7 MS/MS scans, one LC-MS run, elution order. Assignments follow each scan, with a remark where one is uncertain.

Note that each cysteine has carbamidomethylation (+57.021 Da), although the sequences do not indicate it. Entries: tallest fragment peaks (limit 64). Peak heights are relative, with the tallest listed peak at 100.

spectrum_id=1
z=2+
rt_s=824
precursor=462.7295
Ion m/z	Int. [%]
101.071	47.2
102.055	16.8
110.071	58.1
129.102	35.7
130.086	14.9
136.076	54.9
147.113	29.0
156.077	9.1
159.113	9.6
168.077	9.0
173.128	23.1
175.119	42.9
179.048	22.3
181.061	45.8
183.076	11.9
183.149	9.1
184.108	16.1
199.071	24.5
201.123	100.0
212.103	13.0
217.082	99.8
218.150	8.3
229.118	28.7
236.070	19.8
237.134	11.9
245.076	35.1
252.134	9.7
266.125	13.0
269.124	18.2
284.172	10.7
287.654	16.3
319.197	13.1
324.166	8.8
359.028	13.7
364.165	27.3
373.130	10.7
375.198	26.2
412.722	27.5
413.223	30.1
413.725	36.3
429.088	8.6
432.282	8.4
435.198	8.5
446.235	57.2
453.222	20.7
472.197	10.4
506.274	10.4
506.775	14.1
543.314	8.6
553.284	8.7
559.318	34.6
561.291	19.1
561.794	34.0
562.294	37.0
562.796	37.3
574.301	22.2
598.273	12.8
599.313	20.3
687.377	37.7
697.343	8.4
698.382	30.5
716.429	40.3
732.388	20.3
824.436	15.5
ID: unassigned

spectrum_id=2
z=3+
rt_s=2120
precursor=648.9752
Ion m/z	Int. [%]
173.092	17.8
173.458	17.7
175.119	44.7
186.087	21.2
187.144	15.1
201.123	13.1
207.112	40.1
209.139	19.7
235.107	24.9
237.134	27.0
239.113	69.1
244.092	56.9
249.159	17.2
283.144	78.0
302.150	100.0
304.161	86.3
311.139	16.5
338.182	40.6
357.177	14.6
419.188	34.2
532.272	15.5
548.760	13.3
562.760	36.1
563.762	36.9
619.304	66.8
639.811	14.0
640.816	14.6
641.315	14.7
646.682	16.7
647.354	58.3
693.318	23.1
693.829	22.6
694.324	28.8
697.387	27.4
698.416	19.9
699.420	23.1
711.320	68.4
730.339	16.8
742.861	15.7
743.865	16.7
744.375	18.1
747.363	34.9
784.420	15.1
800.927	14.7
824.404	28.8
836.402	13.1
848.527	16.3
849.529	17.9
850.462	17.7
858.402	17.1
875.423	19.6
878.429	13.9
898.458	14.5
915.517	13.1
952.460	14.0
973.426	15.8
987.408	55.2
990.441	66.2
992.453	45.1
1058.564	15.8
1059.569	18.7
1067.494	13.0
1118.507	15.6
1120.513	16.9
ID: unassigned

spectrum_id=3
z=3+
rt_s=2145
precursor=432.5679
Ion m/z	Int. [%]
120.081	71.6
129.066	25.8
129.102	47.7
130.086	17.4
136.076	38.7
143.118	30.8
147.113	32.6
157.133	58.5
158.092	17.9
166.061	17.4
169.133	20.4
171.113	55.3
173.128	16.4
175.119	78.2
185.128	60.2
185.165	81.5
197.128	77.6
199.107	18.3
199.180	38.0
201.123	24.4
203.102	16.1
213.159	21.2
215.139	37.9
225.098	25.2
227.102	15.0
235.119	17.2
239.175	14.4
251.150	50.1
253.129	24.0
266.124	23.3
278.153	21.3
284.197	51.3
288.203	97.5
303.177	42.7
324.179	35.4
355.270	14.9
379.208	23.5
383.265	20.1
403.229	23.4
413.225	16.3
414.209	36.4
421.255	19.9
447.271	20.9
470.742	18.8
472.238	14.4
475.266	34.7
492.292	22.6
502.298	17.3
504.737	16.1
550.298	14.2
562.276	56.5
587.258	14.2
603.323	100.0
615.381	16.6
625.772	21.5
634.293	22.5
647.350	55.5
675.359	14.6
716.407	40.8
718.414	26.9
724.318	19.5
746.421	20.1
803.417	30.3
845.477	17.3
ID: unassigned

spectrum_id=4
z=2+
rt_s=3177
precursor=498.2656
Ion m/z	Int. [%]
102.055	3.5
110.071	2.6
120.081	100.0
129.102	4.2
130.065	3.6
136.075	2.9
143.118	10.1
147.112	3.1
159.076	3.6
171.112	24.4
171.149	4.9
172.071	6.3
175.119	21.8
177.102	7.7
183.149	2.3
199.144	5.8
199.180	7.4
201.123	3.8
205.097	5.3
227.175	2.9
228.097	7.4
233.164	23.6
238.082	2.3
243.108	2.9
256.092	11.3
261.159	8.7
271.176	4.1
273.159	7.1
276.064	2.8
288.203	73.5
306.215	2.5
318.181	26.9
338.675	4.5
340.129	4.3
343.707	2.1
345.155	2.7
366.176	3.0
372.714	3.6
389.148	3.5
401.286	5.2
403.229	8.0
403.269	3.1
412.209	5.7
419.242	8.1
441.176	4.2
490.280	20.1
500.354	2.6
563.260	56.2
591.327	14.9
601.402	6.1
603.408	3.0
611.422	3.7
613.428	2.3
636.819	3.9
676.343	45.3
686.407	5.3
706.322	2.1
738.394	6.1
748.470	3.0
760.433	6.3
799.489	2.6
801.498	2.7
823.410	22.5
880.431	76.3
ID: no reliable match
Several fragments fit a peptide of similar m/z: IGFLCDIR, charge 2, m/z 497.26; its peaks: 171.112 = b2, 175.119 = y1, 288.203 = y2, 318.181 = b3, 403.229 = y3, 563.260 = y4, 676.343 = y5, 706.322 = b6, 823.410 = y6, 880.431 = y7

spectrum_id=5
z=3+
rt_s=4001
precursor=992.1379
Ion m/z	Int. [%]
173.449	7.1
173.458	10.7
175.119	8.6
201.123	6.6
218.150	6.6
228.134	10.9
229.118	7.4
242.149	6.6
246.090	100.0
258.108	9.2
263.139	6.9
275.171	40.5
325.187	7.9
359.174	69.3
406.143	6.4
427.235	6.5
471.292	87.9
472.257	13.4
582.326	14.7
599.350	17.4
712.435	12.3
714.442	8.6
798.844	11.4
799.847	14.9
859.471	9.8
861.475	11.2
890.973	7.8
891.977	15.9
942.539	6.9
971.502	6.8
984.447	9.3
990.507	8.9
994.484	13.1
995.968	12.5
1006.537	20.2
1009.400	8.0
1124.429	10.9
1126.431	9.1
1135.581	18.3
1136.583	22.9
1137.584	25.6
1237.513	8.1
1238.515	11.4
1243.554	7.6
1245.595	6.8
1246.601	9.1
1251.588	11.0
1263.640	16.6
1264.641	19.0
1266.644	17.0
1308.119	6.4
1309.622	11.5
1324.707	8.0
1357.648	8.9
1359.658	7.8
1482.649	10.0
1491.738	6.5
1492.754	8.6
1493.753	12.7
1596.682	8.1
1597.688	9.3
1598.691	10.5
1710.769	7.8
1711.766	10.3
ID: no reliable match

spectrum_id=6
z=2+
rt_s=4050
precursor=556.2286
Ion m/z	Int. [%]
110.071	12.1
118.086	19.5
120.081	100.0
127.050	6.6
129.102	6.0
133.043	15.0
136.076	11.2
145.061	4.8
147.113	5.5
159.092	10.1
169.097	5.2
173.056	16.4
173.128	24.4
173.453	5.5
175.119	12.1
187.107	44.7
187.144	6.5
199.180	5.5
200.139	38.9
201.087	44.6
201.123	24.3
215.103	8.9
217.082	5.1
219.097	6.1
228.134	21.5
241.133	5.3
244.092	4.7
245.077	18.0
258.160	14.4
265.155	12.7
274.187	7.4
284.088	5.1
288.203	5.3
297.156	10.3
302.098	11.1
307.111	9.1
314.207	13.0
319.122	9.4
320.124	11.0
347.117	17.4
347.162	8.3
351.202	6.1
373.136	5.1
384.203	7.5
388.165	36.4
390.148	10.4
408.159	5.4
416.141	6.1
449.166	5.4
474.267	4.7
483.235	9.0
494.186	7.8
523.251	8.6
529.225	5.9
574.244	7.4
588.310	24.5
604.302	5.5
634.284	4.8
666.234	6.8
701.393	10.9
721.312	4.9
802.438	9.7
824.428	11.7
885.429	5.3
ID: NICWFGDEA
ID confidence: 75%
Matched peaks: 120.081 = imm. F, 133.043 = imm. C(cam), 159.092 = imm. W, 200.139 = a2, 201.087 = y2-H2O, 219.097 = y2, 228.134 = b2, 284.088 = internal GDE-H2O, 302.098 = internal GDE, 320.124 = internal FGD, 373.136 = y4-H2O, 388.165 = b3, 449.166 = internal FGDE, 494.186 = internal CWF, 574.244 = b4, 721.312 = b5

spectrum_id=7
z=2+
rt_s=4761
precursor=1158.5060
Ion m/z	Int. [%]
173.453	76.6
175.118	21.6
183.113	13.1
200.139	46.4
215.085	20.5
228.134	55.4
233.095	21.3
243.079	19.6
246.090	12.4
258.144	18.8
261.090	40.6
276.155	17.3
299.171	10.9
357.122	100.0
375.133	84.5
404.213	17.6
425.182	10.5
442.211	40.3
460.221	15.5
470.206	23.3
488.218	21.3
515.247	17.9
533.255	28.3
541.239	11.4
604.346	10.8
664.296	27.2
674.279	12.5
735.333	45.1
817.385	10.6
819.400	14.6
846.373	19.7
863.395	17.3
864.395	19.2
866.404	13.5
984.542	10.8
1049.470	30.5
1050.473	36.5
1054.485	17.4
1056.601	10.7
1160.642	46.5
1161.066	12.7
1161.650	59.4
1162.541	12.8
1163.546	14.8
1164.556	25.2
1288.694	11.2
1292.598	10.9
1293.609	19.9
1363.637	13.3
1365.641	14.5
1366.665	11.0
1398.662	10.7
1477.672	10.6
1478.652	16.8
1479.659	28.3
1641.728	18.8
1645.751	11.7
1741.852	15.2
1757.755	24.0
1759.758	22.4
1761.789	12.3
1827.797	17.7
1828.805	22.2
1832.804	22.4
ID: unidentified

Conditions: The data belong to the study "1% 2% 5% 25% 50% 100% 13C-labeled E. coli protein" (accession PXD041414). The specimen is from Escherichia coli. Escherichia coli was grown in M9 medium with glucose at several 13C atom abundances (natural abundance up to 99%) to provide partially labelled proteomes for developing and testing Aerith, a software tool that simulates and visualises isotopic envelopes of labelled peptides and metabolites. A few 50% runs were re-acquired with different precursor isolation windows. The sample: material: cells; medium: M9 minimal medium with glucose; extract: TCA-acetone protein extract, FASP tryptic digest; treatment: 13C-glucose labelling; dose: 5% 13C atom abundance. Proteins were proteolysed with trypsin. The fragmentation method was HCD, and the measurements were made on Orbitrap Fusion.